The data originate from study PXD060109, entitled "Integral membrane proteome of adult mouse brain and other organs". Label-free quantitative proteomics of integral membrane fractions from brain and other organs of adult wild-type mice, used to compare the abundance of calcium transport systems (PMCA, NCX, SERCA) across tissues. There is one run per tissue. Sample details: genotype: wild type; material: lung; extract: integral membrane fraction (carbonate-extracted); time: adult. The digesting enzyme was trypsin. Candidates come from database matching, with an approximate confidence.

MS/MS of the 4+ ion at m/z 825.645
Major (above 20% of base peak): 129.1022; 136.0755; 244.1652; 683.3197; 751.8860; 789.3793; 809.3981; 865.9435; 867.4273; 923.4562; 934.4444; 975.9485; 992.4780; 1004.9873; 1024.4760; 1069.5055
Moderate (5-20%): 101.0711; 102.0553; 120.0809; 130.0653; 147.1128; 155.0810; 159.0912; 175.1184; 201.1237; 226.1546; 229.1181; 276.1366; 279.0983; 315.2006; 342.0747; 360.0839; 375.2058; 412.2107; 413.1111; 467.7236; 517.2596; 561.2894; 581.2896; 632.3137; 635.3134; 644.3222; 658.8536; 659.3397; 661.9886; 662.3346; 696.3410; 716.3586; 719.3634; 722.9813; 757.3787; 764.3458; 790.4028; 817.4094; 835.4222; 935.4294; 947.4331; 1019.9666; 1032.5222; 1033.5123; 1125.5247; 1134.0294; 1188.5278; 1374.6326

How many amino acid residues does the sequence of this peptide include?
The peptide is 28 residues long.

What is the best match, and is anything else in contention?
M(ox)KVWTSGQVEEYDLDADDINSRVEMKPK
How sure: firm, 99%
Not ruled out: n/a

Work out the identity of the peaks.
129.1022  y1-H2O
244.1652  y2
809.3981  y14(2+)
789.3793  y20(3+)
923.4562  y16(2+)
136.0755  Y immonium
1004.9873  y17(2+)
865.9435  y15(2+)
934.4444  b8
1069.5055  y18(2+)
751.8860  y13(2+)
1134.0294  y19(2+)
147.1128  y1
229.1181  VE internal
201.1237  VE-CO internal
662.3346  b5
467.7236  b8(2+)
561.2894  b4
226.1546  y2-H2O
159.0912  W immonium
276.1366  b2
101.0711  Q immonium
1033.5123  b9
1125.5247  y19-NH3(2+)
644.3222  b5-H2O
517.2596  b9(2+)
375.2058  b3
279.0983  YD internal
102.0553  E immonium
658.8536  y11(2+)

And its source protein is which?
Aquaporin-1 (Aqp1, Q02013), residues 242 to 269.